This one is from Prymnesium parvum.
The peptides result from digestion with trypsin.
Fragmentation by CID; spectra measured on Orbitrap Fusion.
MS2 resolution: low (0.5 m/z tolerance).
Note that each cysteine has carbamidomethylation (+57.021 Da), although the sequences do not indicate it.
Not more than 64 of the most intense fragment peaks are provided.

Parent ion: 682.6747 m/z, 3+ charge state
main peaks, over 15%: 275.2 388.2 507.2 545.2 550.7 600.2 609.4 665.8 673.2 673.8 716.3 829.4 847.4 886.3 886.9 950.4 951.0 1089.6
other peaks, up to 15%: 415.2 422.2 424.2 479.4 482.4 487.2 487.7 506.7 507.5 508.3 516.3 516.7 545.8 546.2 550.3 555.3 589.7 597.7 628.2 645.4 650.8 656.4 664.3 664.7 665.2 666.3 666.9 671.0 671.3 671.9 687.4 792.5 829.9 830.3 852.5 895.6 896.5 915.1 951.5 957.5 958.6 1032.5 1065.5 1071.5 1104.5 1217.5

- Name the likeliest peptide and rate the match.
  M[+15.9949]REIVAIQGGQCGNQIGAK
Confidence: 99%

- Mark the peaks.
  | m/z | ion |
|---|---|
| 886.3 | b16^2 |
| 716.3 | b6 |
| 847.4 | y8 |
| 275.2 | y3 |
| 829.4 | b7 |
| 1089.6 | y11 |
| 545.2 | y11^2 |
| 950.4 | b18^2 or y18^2 |
| 609.4 | y12^2 |
| 665.8 | y13^2 |
| 388.2 | y4 |
| 600.2 | b11^2 |
| 957.5 | b8 |
| 415.2 | b7^2 or b3-H2O |
| 671.3 | b12-H2O^2 |
| 687.4 | y7 |
| 829.9 | b15^2 |
| 516.7 | y10^2 |
| 516.3 | y5 |
| 1032.5 | y10 |
| 1217.5 | y12 |
| 1071.5 | b10 |
| 915.1 | b17^2 |
| 645.4 | b5 |
| 424.2 | y8^2 |
| 958.6 | b8 13C |

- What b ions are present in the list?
  b5, b6, b7, b8, b10, b11, b15, b16 and b17.

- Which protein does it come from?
  Tubulin beta chain (AB1Y20_011413, A0AB34ILT0), residues 1 to 19; number of other genes with the same peptide: 1.